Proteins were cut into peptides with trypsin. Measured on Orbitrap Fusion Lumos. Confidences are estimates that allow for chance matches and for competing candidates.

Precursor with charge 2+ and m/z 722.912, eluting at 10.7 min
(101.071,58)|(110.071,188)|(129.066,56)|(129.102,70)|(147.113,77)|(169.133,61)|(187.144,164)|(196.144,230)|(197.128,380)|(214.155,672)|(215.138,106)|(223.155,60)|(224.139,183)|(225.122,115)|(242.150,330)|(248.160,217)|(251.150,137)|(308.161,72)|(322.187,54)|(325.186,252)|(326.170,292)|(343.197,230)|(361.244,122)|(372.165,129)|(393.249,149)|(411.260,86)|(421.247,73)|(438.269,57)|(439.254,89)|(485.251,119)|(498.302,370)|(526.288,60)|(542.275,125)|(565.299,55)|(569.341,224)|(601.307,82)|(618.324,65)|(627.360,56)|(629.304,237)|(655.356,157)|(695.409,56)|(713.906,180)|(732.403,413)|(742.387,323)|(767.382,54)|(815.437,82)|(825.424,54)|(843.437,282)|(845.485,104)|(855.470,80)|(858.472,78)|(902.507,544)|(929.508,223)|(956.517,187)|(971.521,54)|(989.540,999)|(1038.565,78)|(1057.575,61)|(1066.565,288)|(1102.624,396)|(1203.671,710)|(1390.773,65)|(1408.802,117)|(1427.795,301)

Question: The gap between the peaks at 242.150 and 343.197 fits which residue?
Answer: Measured gap 101.047 versus residue mass 101.048: a match to threonine (T).

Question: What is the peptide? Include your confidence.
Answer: QLTLSGIYAHITK
Est. probability: 0.99

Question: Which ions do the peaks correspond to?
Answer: 989.540 y9 | 1203.671 y11 | 214.155 a2 | 902.507 y8 | 732.403 y6 | 1102.624 y10 | 197.128 int LT-H2O | 498.302 y4 | 242.150 b2 | 326.170 b3-NH3 | 1066.565 b10-H2O | 325.186 b3-H2O | 343.197 b3 | 569.341 y5 | 929.508 b9-H2O | 248.160 y2 | 110.071 imm. H | 224.139 b2-H2O | 713.906 precursor-H2O++ | 187.144 int LT-CO | 251.150 int HI | 372.165 int YAH | 361.244 y3 | 485.251 int IYAH | 225.122 b2-NH3 | 215.138 int LT | 845.485 y7 | 439.254 b4-NH3 | 858.472 b8-H2O | 147.113 y1 | 129.102 y1-H2O | 223.155 int HI-CO | 526.288 b5-NH3 | 101.071 a1 | 438.269 b4-H2O | 695.409 b7-H2O | 971.521 y9-H2O | 322.187 int AHI

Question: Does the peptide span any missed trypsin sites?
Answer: Zero missed sites.

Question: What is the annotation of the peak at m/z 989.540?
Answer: The identity of the m/z 989.540 peak is y9: the last 9 residues (SGIYAHITK), charge 1+.

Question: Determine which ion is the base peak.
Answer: At m/z 989.540 the ion is y9, which denotes the last 9 residues (SGIYAHITK), charge 1+.